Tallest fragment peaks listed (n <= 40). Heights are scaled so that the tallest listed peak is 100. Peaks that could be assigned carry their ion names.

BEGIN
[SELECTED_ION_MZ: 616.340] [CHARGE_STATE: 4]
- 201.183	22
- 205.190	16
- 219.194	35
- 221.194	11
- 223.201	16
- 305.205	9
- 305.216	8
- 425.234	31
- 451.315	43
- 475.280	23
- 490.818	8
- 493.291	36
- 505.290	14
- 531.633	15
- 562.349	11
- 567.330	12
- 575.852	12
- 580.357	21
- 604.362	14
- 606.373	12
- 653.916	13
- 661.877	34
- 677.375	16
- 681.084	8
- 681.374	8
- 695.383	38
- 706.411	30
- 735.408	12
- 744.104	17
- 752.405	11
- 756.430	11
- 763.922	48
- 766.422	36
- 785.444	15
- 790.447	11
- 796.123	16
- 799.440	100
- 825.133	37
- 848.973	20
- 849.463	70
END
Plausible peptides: unknown

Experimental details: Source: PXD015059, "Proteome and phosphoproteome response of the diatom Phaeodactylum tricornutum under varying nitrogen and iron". Sample organism: Phaeodactylum tricornutum. Spectra from LTQ Orbitrap Velos.